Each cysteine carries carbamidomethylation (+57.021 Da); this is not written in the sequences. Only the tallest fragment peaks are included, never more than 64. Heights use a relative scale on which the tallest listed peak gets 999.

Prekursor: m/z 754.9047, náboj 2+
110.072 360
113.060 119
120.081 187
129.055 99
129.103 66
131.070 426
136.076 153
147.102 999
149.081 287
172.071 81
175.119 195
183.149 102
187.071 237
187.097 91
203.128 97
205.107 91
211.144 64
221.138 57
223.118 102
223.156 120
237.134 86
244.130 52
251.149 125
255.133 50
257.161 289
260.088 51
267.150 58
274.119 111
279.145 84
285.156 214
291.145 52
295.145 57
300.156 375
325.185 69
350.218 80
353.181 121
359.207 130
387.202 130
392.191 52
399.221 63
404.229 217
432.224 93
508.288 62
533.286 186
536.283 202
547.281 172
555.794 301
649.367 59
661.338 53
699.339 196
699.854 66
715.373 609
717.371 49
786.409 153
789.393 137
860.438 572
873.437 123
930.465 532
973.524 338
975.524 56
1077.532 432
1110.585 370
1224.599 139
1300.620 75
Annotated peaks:
- 110.072: imm(H)
- 120.081: imm(F)
- 175.119: y1
- 187.071: b2
- 300.156: b3
- 350.218: LVH internal
- 399.221: b4
- 508.288: a5
- 533.286: y5
- 536.283: b5
- 547.281: y10-NH3++
- 555.794: y10++
- 649.367: b6
- 661.338: y6
- 789.393: y7
- 860.438: y8
- 973.524: y9
- 1110.585: y10
Proposed sequence: DALVHLAQQPFGGR
Conf.: 99%
Not ruled out: nothing close
Mass error: +3.5 ppm; Intensity explained: 35%; Bond coverage: 9 of 13; Source protein: adenylate kinase (CHLRE_06g249900v5, A8HYW3); Protein's organism: Chlamydomonas reinhardtii; Precursor neutral mass: 1507.795 Da
Further peaks fit a co-eluting peptide: GGGLFFGSAPAPSSTR/2 at m/z 754.88, with b3 172.071, b4 285.156, b5 432.224, y7 715.373, y8 786.409, y9 873.437, y10 930.465, y11 1077.532, y12 1224.599

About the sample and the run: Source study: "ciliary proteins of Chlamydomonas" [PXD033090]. Source species: Chlamydomonas reinhardtii. Sample conditions: strain: 21gr (CC-1690, mt+); genotype: wild type; material: cilia. The digestion used trypsin. MS2 spectra: HCD, acquired on Q Exactive HF.